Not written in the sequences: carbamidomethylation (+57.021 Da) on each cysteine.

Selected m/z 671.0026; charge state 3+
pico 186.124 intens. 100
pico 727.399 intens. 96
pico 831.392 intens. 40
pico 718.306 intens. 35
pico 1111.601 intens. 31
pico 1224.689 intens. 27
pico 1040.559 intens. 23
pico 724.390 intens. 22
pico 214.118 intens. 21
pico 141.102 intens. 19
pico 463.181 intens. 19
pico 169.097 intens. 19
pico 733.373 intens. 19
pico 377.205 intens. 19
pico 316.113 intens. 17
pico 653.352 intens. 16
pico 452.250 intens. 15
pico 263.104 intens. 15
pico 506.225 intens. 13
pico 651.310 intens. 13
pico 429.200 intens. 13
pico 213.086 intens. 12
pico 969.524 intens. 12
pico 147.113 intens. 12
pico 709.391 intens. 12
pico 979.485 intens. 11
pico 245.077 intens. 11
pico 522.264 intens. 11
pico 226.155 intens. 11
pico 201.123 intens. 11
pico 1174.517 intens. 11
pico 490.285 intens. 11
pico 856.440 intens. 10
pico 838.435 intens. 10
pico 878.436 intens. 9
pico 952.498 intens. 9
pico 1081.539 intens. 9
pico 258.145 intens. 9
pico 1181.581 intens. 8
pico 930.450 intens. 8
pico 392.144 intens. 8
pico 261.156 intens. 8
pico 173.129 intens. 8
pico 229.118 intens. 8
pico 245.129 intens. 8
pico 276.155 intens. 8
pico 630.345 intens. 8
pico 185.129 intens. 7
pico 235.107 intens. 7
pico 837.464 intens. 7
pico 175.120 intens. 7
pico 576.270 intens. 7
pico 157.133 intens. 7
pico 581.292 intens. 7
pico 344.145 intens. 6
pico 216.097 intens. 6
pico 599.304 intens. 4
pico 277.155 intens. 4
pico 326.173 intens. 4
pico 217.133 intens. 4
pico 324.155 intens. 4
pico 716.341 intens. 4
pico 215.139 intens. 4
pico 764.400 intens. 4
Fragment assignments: 147.113: y1, 276.155: y2, 377.205: y3, 490.285: y4, 653.352: y5, 724.390: y6, 837.464: y7, 952.498: y8, 1081.539: y9, 506.225: b4, 718.306: b6, 831.392: b7, 930.450: b8, 1174.517: b10, 258.145: y2-H2O, 326.173: internal PDI, 344.145: internal VED, 429.200: internal EDLA
Top hit: KFDDPDIVEDLAYLTEK
Assignment confidence: very high, 99%
PTMs: none
Chemical formula: C91H139N19O32
Matched intensity: 27%
Protein match: ATPase V1 complex subunit H C-terminal domain-containing protein (DPMN_183171, A0A9D4I3D5)
Protein's organism: Dreissena polymorpha
Residues the ladder does not order: K1-D4, P5-D6

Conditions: The sample was taken from Dreissena polymorpha. Protein digestion was performed with trypsin. The instrument was Q Exactive HF.